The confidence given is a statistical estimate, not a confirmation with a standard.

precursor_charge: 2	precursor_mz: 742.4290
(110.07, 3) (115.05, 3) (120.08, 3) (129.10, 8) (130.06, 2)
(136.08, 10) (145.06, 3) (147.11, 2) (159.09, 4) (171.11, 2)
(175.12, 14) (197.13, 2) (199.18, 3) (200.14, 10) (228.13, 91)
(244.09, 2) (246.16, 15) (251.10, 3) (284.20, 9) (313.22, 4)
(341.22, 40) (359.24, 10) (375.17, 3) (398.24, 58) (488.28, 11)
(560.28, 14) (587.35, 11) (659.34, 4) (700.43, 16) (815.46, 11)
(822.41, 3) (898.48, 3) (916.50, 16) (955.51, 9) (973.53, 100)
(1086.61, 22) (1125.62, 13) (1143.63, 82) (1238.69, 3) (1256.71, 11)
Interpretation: [Carbamyl]-AILGLGTDIVEIAR
Posterior probability: 90%
Molecular formula: C65H114N18O21
Theoretical neutral mass: 1482.8406 Da
Error: +1.9 ppm
Intensity explained: 87%
Backbone bonds with an ion: 13 of 13
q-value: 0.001
Observed mass: 1482.843 Da
Fragment ions:
(110.07, 3)(?) (115.05, 3)(b_1) (120.08, 3)(?) (129.10, 8)(?) (130.06, 2)(?)
(136.08, 10)(?) (145.06, 3)(?) (147.11, 2)(?) (159.09, 4)(?) (171.11, 2)(int. LG)
(175.12, 14)(y_1) (197.13, 2)(?) (199.18, 3)(?) (200.14, 10)(a_2) (228.13, 91)(b_2)
(244.09, 2)(?) (246.16, 15)(y_2) (251.10, 3)(?) (284.20, 9)(int. ILG) (313.22, 4)(a_3)
(341.22, 40)(b_3) (359.24, 10)(y_3) (375.17, 3)(?) (398.24, 58)(b_4) (488.28, 11)(y_4)
(560.28, 14)(?) (587.35, 11)(y_5) (659.34, 4)(?) (700.43, 16)(y_6) (815.46, 11)(y_7)
(822.41, 3)(?) (898.48, 3)(?) (916.50, 16)(y_8) (955.51, 9)(y_9-H2O) (973.53, 100)(y_9)
(1086.61, 22)(y_10) (1125.62, 13)(?) (1143.63, 82)(y_11) (1238.69, 3)(b_12) (1256.71, 11)(y_12)

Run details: For digestion, trypsin was used. Tandem mass spectra were obtained on Q Exactive HF by means of HCD fragmentation.